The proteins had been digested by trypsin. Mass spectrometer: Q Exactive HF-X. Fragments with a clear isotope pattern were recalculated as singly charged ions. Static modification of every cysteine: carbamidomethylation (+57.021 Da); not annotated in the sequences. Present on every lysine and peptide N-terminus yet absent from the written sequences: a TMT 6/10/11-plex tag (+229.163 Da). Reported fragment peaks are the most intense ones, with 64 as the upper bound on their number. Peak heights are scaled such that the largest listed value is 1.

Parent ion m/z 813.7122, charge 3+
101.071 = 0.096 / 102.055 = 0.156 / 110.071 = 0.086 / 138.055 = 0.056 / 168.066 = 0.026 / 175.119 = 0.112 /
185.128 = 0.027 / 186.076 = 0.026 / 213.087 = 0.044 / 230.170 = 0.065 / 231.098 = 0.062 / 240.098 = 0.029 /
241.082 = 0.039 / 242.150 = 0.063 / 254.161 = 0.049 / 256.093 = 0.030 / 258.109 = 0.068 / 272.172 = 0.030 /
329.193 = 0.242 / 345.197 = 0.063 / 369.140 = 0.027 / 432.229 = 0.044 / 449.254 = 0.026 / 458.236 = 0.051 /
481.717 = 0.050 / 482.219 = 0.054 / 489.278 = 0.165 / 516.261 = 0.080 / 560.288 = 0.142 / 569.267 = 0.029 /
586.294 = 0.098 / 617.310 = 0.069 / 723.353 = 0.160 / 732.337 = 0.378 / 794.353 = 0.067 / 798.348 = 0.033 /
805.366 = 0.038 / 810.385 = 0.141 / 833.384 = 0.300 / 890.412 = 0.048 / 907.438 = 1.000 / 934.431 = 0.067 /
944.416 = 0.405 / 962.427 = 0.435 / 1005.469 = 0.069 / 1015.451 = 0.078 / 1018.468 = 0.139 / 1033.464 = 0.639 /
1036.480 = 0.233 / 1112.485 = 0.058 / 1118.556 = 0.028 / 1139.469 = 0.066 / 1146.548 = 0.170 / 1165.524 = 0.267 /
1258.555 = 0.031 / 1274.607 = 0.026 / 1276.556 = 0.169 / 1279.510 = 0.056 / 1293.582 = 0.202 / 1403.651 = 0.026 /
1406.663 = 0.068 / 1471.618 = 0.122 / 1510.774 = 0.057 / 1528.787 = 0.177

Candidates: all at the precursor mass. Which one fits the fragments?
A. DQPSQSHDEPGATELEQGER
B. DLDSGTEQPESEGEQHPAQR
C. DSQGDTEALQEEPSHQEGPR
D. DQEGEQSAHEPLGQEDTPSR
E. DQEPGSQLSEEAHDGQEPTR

C, sequence DSQGDTEALQEEPSHQEGPR.

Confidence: 0.99
Fragment assignments: imm Q at 101.071; imm E at 102.055; imm H at 110.071; y1 at 175.119; int AL at 185.128; int TE-H2O at 213.087; cleaved tag at 230.170; int TE at 231.098; int QE-H2O at 240.098; int LQ at 242.150; y2-H2O at 254.161; int QE at 258.109; y2 at 272.172; y3 at 329.193; b1 at 345.197; b2 at 432.229; y4 at 458.236; b3 at 560.288; y5-NH3 at 569.267; y5 at 586.294; b4 at 617.310; y6 at 723.353; b5 at 732.337; y7 at 810.385; b6 at 833.384; y8-NH3 at 890.412; y8 at 907.438; a7 at 934.431; b7-H2O at 944.416; b7 at 962.427; a8 at 1005.469; b8-H2O at 1015.451; y9-H2O at 1018.468; b8 at 1033.464; y9 at 1036.480; a9 at 1118.556; b9 at 1146.548; y10 at 1165.524; b10 at 1274.607; y11-NH3 at 1276.556; y11 at 1293.582; b11 at 1403.651; y12 at 1406.663